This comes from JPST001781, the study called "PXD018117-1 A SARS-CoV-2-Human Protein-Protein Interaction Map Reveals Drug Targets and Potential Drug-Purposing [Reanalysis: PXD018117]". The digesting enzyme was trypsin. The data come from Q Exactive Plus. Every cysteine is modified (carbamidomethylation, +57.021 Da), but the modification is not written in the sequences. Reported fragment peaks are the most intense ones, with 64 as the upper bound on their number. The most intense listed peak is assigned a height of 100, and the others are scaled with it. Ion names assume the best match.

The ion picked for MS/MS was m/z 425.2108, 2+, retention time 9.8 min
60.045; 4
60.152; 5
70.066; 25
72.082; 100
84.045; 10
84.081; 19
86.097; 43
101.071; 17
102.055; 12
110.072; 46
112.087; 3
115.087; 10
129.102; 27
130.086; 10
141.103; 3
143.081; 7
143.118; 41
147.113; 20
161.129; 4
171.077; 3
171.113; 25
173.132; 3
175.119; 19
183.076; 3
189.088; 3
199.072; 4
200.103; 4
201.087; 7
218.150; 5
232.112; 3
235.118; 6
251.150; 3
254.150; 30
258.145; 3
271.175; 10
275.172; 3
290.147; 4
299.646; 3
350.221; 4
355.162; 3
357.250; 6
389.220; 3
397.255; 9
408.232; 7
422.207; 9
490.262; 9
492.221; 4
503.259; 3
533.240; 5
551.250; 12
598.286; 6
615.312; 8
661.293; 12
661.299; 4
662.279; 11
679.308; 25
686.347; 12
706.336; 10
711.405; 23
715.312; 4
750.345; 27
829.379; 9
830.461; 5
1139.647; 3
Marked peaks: 72.082 = imm(V), 84.045 = imm(E-18), 84.081 = imm(K-17), 101.071 = imm(Q), 102.055 = imm(E), 129.102 = y1-18, 130.086 = y1-17, 143.118 = a2, 147.113 = y1, 171.113 = b2, 258.145 = y2-17, 271.175 = a3, 275.172 = y2, 422.207 = y3, 533.240 = y4-18, 551.250 = y4, 615.312 = y5-64, 661.299 = y5-18, 662.279 = y5-17, 679.308 = y5, 686.347 = y6-64, 750.345 = y6
Candidates:
1) VAQEM(ox)QK (firm)
Mods: oxidation on M5 | Calculated monoisotopic mass: 848.4062 Da | Matched intensity: 53% | Cleavages seen: 6 of 6 | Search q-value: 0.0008 | Observed mass: 848.407 Da | Stretches of unproven order: none